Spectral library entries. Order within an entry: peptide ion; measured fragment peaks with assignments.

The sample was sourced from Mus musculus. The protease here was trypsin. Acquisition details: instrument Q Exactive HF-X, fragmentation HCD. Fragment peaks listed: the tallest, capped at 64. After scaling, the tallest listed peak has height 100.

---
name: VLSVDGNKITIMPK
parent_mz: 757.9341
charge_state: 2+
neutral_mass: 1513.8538
peak_mz: [244.166, 129.102, 725.368, 185.165, 136.076, 147.113, 725.037, 110.072, 120.081, 213.160, 651.857, 375.207, 201.123, 1302.710, 1116.602, 282.181, 226.155, 300.192, 228.134, 485.284, 507.771, 608.343, 589.343, 689.359, 688.953, 1001.596, 856.434, 341.220, 856.675, 1002.470, 860.688, 558.808, 1117.619, 1059.558, 874.443, 860.932, 906.487, 685.336, 1216.611, 902.972, 1118.561, 1271.666, 911.467, 1041.515, 915.443, 1257.616, 989.497, 928.481, 1140.631, 302.132, 528.270, 582.296, 312.155, 1215.650, 1189.584, 1079.506, 359.026, 468.253, 488.291, 486.281, 400.704, 415.204]
intensity: [100, 71, 47, 46, 40, 39, 33, 33, 32, 32, 31, 20, 19, 17, 17, 17, 16, 15, 15, 12, 12, 11, 11, 11, 10, 10, 9, 9, 8, 8, 8, 8, 8, 8, 8, 8, 7, 7, 6, 6, 6, 6, 5, 5, 5, 5, 5, 5, 5, 5, 5, 5, 5, 4, 4, 4, 4, 3, 3, 3, 3, 2]
ion: ["y2", "y1-H2O", null, "a2", null, "y1", null, null, null, "b2", "y12++", "y3", "internal LS", "y12", "y10", "b3-H2O", "y2-H2O", "b3", null, null, null, "y11++", "y5", null, null, null, null, null, null, null, null, "y10++", null, null, null, null, null, null, null, null, null, null, null, null, null, null, null, null, null, "internal SVD", null, null, null, null, null, null, null, null, "y4", null, null, null]
Probability: 0.99

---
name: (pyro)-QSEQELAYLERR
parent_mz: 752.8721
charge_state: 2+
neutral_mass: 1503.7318
peak_mz: [129.102, 110.072, 175.119, 136.076, 120.081, 717.368, 304.007, 376.029, 956.458, 331.220, 585.213, 201.123, 460.769, 276.013, 392.743, 147.113, 1037.613, 589.322, 847.445, 272.173, 485.282, 258.108, 456.170, 698.292, 392.242, 401.257, 226.119, 843.413, 211.144, 556.324, 357.214, 903.505, 509.784, 690.373, 931.480, 400.758, 689.376, 638.310, 1018.564, 637.972, 807.449, 1013.499, 1017.551, 509.282, 1330.633, 885.456, 918.460, 849.438, 1032.538, 1069.484, 638.643, 1348.635, 1127.053, 1120.558]
intensity: [100, 88, 82, 79, 73, 61, 48, 47, 46, 44, 35, 30, 28, 28, 27, 26, 26, 25, 23, 21, 21, 21, 20, 19, 18, 18, 15, 14, 14, 13, 12, 12, 11, 11, 11, 11, 11, 10, 10, 10, 9, 9, 9, 9, 9, 8, 8, 8, 8, 8, 7, 7, 4, 4]
ion: [null, null, "y1", "Y immonium", null, null, null, null, null, "y2", "b5", null, "y7++", null, null, null, null, "y9++", null, null, null, null, "b4", "b6", null, null, null, null, null, "y4-NH3", null, "y7-NH3", null, null, null, null, null, null, null, null, "y6", null, null, null, "b11", null, null, null, "y8-NH3", null, null, null, null, null]
Probability: 0.99